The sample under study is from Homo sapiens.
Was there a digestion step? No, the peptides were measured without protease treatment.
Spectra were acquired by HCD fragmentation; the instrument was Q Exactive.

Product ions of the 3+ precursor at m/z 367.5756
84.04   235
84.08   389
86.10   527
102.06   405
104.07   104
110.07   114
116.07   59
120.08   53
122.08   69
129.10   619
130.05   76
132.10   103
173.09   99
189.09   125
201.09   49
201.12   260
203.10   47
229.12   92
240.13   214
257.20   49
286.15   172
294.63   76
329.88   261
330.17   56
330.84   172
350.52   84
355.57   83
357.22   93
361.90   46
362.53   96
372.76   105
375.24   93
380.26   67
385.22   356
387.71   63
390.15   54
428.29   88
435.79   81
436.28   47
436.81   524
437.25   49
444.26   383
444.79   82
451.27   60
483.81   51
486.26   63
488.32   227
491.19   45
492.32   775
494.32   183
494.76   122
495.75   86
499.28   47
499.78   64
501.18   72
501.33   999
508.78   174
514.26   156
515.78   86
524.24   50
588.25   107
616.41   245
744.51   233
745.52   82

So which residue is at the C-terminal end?
That is leucine or isoleucine (L/I).

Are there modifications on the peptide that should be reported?
None to report.

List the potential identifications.
  VEKKKIRSL - high

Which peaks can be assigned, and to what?
84.04 immonium E-H2O; 84.08 immonium K-NH3; 86.10 immonium L/I; 102.06 immonium E; 132.10 y1+; 201.12 a2+; 229.12 b2+; 257.20 int. KK; 357.22 y3-H2O+; 361.90 parent-NH3+++; 372.76 y6++; 375.24 y3+; 428.29 y7-NH3++; 436.81 y7++; 488.32 y4+; 492.32 y8-H2O++; 501.33 y8++; 616.41 y5+; 744.51 y6+

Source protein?
Large ribosomal subunit protein bL33m (MRPL33, O75394), residues 57 to 65.

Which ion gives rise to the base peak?
m/z 501.33 is identified as y8++, representing the last 8 residues (EKKKIRSL), charge 2+.